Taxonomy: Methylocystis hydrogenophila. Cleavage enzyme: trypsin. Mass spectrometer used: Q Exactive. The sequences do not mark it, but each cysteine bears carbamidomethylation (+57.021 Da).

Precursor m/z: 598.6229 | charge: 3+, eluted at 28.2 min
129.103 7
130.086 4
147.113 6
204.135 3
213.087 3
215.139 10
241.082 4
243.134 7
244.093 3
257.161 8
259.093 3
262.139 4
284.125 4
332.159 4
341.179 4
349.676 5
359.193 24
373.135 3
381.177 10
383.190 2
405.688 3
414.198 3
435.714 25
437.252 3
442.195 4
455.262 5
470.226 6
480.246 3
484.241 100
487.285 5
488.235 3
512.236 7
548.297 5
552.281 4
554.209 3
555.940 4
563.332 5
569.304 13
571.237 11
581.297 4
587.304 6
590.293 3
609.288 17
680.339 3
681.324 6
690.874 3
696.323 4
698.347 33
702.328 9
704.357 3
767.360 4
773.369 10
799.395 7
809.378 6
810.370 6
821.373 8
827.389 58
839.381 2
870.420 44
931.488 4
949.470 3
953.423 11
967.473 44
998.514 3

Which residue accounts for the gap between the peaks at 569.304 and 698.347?
Delta = 129.043; match: glutamate (E) (residue mass 129.043).

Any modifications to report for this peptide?
Negative.

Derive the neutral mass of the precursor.
1792.847 Da, the result of (m/z minus 1.00728) times 3.

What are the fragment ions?
147.11	y1 +K
262.14	y2 +D
359.19	y3 +P
488.24	y4 +E
587.30	y5 +V
702.33	y6 +D
773.37	y7 +A
870.42	y8 +P
435.71	y8++
967.47	y9 +P
484.24	y9++
257.16	b3 +KGA
455.26	b5 +PT
569.30	b6 +N
698.35	b7 +E
349.68	b7++
827.39	b8 +E
414.20	b8++
129.10	y1-H2O
130.09	y1-NH3
341.18	y3-H2O
470.23	y4-H2O
949.47	y9-H2O
437.25	b5-H2O
552.28	b6-NH3
680.34	b7-H2O
681.32	b7-NH3
809.38	b8-H2O
810.37	b8-NH3
405.69	b8-NH3++
799.40	a8
213.09	internal PD
241.08	internal EE-H2O
244.09	internal NE
259.09	internal EE
284.13	internal PAD
373.14	internal NEE
381.18	internal PPAD
383.19	internal PADV
442.20	internal PTNE
480.25	internal PPADV
512.24	internal PADVE
571.24	internal PTNEE
609.29	internal PPADVE

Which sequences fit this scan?
KGAPTNEEPPADVEPDK, confident